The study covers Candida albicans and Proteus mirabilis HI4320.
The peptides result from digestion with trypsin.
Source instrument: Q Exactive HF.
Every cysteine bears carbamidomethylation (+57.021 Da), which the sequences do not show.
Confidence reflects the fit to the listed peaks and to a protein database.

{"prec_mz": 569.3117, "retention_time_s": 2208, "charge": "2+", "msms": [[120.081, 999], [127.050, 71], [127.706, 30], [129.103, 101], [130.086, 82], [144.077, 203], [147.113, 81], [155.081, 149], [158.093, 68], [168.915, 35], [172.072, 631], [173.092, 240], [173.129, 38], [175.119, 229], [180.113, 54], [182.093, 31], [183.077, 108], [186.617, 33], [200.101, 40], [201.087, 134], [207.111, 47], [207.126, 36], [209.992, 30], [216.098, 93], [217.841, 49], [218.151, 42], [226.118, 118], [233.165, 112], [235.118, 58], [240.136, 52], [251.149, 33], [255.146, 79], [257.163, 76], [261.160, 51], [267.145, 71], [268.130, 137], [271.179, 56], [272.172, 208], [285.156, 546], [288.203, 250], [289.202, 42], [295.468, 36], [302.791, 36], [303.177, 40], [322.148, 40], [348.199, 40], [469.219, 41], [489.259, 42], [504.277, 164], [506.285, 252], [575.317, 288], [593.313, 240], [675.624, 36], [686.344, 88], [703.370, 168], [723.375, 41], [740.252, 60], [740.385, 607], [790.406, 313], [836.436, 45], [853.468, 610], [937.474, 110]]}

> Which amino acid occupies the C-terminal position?
Arginine (R).

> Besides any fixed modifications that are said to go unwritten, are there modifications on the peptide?
No modification to report.

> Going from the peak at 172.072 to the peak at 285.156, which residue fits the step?
The peaks are 113.084 apart, matching leucine or isoleucine (L/I) with residue mass 113.084.

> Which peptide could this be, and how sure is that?
- NGIIFSPHPR 99%

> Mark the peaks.
120.081: imm. F
144.077: a(2)
158.093: y(1)-NH3
172.072: b(2)
175.119: y(1)
233.165: internal IF-CO
235.118: internal PH
255.146: y(2)-NH3
257.163: a(3)
261.160: internal IF
267.145: b(3)-H2O
268.130: b(3)-NH3
272.172: y(2)
285.156: b(3)
469.219: internal FSPH
489.259: y(4)-NH3
506.285: y(4)
593.313: y(5)
740.385: y(6)
836.436: y(7)-NH3
853.468: y(7)
Probable co-eluting peptide: EAFSQASELR/2 at m/z 569.28, with b(2) 201.087, y(2) 288.203, y(4) 504.277, y(5) 575.317, y(6) 703.370, y(7) 790.406, y(8) 937.474